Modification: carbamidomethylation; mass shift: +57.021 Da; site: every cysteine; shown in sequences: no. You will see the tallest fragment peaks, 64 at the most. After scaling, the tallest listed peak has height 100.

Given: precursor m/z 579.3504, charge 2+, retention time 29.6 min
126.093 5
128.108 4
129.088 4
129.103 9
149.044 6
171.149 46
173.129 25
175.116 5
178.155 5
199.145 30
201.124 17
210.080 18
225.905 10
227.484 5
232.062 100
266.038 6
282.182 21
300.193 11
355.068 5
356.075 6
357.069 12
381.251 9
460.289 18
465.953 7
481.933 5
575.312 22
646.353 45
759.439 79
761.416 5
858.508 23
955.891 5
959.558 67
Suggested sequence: VVTVLADTAIR 99%
Mass error: +4.0 ppm | Cleavages seen: 6 of 10 | Precursor neutral mass: 1156.686 Da | Cleavage: one end was not made by the enzyme
Identified fragments: 460.289: y4, 575.312: y5, 646.353: y6, 759.439: y7, 858.508: y8, 959.558: y9, 199.145: b2, 300.193: b3, 282.182: b3-H2O, 381.251: b4-H2O, 171.149: a2, 173.129: internal-VT-CO, 201.124: internal-VT

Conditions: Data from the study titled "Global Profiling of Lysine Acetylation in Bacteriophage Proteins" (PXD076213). Proteolytic enzyme: trypsin. Note that the data were acquired on Q Exactive HF with HCD fragmentation.